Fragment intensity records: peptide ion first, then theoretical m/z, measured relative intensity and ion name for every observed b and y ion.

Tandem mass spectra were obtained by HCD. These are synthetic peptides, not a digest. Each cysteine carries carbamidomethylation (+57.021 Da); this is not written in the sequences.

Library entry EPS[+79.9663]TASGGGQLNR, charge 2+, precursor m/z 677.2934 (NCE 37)
(175.119 | 72) (y(1)); (227.103 | 10) (b(2)); (289.162 | 50) (y(2))
(402.246 | 42) (y(3)); (530.305 | 23) (y(4)); (587.326 | 64) (y(5))
(644.347 | 67) (y(6)); (701.369 | 100) (y(7)); (788.401 | 25) (y(8))
(859.438 | 7) (y(9))

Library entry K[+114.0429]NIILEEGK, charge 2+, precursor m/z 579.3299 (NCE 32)
(147.113 | 29) (y(1)); (204.134 | 54) (y(2)); (333.177 | 51) (y(3))
(357.188 | 23) (b(2)); (413.245 | 14) (b(6)++); (462.219 | 52) (y(4))
(470.272 | 38) (b(3)); (575.304 | 93) (y(5)); (583.356 | 22) (b(4))
(688.388 | 100) (y(6)); (696.440 | 12) (b(5)); (801.472 | 80) (y(7))
(825.483 | 11) (b(6)); (915.515 | 61) (y(8)); (954.525 | 6) (b(7))
(1011.547 | 4) (b(8))

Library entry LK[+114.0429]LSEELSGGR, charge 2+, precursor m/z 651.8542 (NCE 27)
(175.119 | 4) (y(1)); (289.162 | 4) (y(3)); (356.229 | 25) (b(2))
(376.194 | 8) (y(4)); (469.313 | 11) (b(3)); (489.278 | 6) (y(5))
(556.345 | 3) (b(4)); (595.312 | 27) (y(10)++); (618.321 | 9) (y(6))
(685.388 | 3) (b(5)); (747.363 | 9) (y(7)); (814.430 | 3) (b(6))
(834.395 | 48) (y(8)); (927.515 | 3) (b(7)); (947.479 | 100) (y(9))
(1014.547 | 2) (b(8)); (1189.617 | 2) (y(10))

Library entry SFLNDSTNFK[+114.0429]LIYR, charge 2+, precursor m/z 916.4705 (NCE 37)
(175.119 | 46) (y(1)); (235.108 | 100) (b(2)); (338.182 | 53) (y(2))
(348.192 | 9) (b(3)); (451.266 | 35) (y(3)); (564.350 | 50) (y(4))
(577.262 | 5) (b(5)); (806.488 | 44) (y(5)); (953.557 | 41) (y(6))
(1067.600 | 43) (y(7)); (1168.647 | 42) (y(8)); (1255.679 | 71) (y(9))
(1370.706 | 39) (y(10)); (1484.749 | 39) (y(11)); (1597.833 | 7) (y(12))

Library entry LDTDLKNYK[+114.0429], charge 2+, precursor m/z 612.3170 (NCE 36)
(229.118 | 100) (b(2)); (261.156 | 83) (y(1)); (330.166 | 21) (b(3))
(424.219 | 67) (y(2)); (445.193 | 37) (b(4)); (538.262 | 34) (y(3))
(558.277 | 5) (b(5)); (666.357 | 50) (y(4)); (779.441 | 38) (y(5))
(800.415 | 11) (b(7)); (894.468 | 19) (y(6)); (963.478 | 6) (b(8))
(995.516 | 22) (y(7)); (1110.543 | 19) (y(8))

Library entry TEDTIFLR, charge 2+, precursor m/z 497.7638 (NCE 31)
(175.119 | 11) (y(1)); (231.098 | 31) (b(2)); (288.203 | 5) (y(2))
(346.124 | 8) (b(3)); (435.271 | 27) (y(3)); (447.172 | 3) (b(4))
(548.355 | 17) (y(4)); (649.403 | 32) (y(5)); (764.430 | 100) (y(6))
(893.473 | 11) (y(7))